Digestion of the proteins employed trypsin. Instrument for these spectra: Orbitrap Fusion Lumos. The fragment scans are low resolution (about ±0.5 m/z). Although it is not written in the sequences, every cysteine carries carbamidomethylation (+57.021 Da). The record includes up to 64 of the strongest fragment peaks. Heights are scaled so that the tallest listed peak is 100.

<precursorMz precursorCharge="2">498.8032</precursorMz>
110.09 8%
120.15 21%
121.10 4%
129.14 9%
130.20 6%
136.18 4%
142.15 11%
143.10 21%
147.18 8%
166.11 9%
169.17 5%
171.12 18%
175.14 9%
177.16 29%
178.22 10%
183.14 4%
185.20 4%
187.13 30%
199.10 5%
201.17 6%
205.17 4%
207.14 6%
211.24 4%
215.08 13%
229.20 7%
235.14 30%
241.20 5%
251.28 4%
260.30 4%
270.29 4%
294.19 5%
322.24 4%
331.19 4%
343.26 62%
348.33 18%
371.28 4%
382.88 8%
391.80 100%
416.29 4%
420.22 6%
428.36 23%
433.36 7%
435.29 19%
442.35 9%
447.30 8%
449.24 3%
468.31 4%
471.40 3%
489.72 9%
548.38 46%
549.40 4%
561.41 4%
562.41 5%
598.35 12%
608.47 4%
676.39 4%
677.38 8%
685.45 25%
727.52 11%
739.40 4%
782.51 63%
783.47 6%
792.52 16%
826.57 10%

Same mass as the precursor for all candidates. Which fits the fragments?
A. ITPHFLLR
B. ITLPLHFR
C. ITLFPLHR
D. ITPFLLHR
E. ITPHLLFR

(E)

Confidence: 99%
Annotated peaks: 110.09 H immonium, 120.15 F immonium, 175.14 y1, 187.13 a2, 215.08 b2, 294.19 b3-H2O, 322.24 y2, 343.26 y5^2, 391.80 y6^2, 435.29 y3, 442.35 y7^2, 449.24 b4, 489.72 p-H2O^2, 548.38 y4, 549.40 y4 13C, 562.41 b5, 685.45 y5, 782.51 y6, 783.47 y6 13C